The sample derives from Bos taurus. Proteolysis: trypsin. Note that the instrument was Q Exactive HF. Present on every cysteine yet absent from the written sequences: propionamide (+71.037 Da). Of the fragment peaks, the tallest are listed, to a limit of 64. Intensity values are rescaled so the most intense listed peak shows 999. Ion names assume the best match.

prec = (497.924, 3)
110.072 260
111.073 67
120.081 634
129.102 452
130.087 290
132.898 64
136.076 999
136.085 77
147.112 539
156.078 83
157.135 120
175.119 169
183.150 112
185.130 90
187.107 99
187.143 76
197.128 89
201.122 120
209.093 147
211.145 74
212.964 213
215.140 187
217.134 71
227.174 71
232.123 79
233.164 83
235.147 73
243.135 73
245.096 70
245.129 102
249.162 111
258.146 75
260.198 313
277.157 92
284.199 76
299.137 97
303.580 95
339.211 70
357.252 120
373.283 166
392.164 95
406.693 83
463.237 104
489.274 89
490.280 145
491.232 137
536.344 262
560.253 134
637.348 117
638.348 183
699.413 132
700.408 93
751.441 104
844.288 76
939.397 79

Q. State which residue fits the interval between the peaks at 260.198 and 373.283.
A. The spacing comes out at 113.085. That corresponds to leucine or isoleucine (L/I), residue mass 113.084.

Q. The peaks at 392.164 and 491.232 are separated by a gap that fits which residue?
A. Spacing 99.068 -> valine (V), residue mass 99.068.

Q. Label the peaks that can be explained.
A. 147.112 y1, 260.198 y2, 373.283 y3, 187.143 y3(2+), 536.344 y4, 699.413 y5, 245.096 b2, 392.164 b3, 491.232 b4, 129.102 y1-18, 130.087 y1-17, 560.253 b5-18, 939.397 b8-17, 463.237 a4, 187.107 VS internal, 217.134 PF-28 internal, 227.174 IL internal, 245.129 PF internal, 249.162 YI-28 internal, 277.157 YI internal, 120.081 immonium F, 136.076 immonium Y

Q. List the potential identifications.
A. M[Oxidation]PFVSTNYYILK [0.99]

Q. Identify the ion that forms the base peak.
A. mz=136.076; ion=immonium Y; description=the immonium ion of tyrosine